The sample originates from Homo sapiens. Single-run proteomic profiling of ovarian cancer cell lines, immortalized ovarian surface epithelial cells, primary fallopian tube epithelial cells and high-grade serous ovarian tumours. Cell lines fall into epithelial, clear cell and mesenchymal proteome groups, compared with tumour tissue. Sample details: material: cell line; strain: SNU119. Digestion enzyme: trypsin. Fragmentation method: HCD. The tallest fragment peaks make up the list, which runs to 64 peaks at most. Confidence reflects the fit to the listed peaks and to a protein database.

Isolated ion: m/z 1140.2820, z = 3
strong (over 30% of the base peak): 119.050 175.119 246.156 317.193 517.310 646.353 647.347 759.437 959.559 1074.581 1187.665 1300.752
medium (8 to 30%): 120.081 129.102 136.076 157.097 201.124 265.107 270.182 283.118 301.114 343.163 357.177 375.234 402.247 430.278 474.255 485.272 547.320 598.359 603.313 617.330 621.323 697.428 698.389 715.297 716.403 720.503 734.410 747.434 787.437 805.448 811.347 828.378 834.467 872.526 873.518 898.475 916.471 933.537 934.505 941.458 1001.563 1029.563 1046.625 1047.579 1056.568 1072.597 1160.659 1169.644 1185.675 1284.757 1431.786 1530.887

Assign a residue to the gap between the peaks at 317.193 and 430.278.
The gap equals 113.085 and corresponds to leucine or isoleucine (L/I), which has a residue mass of 113.084.

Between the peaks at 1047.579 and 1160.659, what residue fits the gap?
The observed gap, 113.080, agrees with the residue mass of leucine or isoleucine (L/I), 113.084.

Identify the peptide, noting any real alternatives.
VTTTAFLAELLNSNVANDLMLLDSLLESLAAR
How sure: high

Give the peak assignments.
  1074.581 y10
  759.437 y7
  646.353 y6
  517.310 y5
  1187.665 y11
  317.193 y3
  959.559 y9
  246.156 y2
  1300.752 y12
  175.119 y1
  430.278 y4
  872.526 y8
  1431.786 y13
  1047.579 b10
  716.403 y13++
  120.081 Imm-F
  734.410 b7
  621.323 b6
  201.124 b2
  916.471 b9-H2O
  1160.659 b11
  787.437 b8-H2O
  603.313 b6-H2O
  301.114 internal AND
  805.448 b8
  1056.568 y10-H2O
  474.255 b5
  343.163 internal NDL

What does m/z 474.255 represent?
The signal at m/z 474.255 corresponds to b5, namely the first 5 residues (VTTTA), charge 1+.